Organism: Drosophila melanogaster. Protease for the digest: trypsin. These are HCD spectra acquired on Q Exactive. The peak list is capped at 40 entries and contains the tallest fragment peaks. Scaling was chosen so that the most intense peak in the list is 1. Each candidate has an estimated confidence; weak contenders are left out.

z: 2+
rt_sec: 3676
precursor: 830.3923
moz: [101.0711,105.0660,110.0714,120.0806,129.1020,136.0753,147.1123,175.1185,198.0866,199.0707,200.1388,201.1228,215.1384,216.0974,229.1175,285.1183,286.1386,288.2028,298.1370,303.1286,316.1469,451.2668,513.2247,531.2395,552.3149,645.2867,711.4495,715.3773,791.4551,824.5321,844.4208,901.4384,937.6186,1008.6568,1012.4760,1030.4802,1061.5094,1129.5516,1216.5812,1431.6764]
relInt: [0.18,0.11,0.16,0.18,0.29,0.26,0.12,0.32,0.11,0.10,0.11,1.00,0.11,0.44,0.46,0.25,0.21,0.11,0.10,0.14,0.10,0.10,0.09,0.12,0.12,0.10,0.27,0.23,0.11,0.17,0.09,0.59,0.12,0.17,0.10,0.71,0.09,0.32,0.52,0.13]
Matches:
* N(deam)ISQSVEGEYTYLR, fairly confident, 90%
Monoisotopic mass: 1658.7788 Da
Matched intensity: 76%
Backbone bonds with an ion: 12 of 13
Protein match: FACT complex subunit spt16 (dre4, Q8IRG6)
Measured neutral mass: 1658.770 Da
Peak labels: 101.0711 -> imm. Q; 136.0753 -> imm. Y; 175.1185 -> y1; 198.0866 -> int(SQ-H2O); 201.1228 -> a2; 216.0974 -> int(SQ); 229.1175 -> b2; 285.1183 -> int(SQS-H2O); 286.1386 -> int(VEG); 288.2028 -> y2; 298.1370 -> b3-H2O; 303.1286 -> int(SQS); 316.1469 -> b3; 451.2668 -> y3; 513.2247 -> b5-H2O; 531.2395 -> b5; 552.3149 -> y4; 715.3773 -> y5; 844.4208 -> y6; 901.4384 -> y7; 1012.4760 -> y8-H2O; 1030.4802 -> y8; 1129.5516 -> y9; 1216.5812 -> y10; 1431.6764 -> y12